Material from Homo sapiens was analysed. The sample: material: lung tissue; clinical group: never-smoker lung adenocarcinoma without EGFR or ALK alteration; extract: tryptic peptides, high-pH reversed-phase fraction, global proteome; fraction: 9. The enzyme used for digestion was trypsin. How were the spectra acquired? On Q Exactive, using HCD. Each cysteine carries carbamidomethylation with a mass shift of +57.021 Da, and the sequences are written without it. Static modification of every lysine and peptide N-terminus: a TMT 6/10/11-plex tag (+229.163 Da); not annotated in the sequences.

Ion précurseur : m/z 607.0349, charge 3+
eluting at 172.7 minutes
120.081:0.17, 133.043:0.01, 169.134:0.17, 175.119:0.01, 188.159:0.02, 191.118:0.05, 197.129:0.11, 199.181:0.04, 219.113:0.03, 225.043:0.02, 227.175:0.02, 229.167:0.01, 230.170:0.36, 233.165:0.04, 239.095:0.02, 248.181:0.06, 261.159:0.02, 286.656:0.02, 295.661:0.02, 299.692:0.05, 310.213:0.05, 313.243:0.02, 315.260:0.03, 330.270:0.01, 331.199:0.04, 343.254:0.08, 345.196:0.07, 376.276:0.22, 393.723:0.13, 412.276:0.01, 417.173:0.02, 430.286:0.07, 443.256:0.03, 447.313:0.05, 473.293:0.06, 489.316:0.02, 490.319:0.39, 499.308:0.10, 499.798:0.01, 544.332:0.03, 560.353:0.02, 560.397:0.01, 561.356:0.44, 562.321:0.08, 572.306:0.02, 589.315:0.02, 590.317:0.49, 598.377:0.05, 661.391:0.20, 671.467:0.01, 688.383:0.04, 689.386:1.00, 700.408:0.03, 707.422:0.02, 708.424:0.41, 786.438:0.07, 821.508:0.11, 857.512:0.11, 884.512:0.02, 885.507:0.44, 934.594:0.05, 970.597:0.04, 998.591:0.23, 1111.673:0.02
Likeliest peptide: LSCVPVLIFANK (prob. 99%)
Formula: C79[13C]8H145N17[15N]2O20S | Share of listed intensity explained: 85% | Source protein: ADP-ribosylation factor-like protein 3 (ARL3, P36405) | Residues: 116-127 | Protein's organism: Homo sapiens | Residues whose order the peaks leave open: none
Ions assigned:
- 689.386: b4
- 590.317: b3
- 885.507: b6
- 561.356: y3
- 708.424: y4
- 490.319: y2
- 230.170: whole tag
- 998.591: b7
- 376.276: y1
- 661.391: a4
- 169.134: int(VP-CO)
- 120.081: immonium F
- 197.129: int(VP)
- 857.512: a6
- 821.508: y5
- 343.254: b1
- 562.321: a3
- 430.286: b2
- 786.438: b5
- 473.293: y2-NH3
- 310.213: int(PVL)
- 191.118: int(FA-CO)
- 934.594: y6
- 199.181: int(LI-CO)
- 970.597: a7
- 233.165: int(IF-CO)
- 219.113: int(FA)
- 315.260: a1
- 544.332: y3-NH3
- 572.306: b3-H2O
- 1111.673: b8
- 261.159: int(IF)
- 227.175: int(LI)
- 133.043: immonium C(cam)
- 412.276: b2-H2O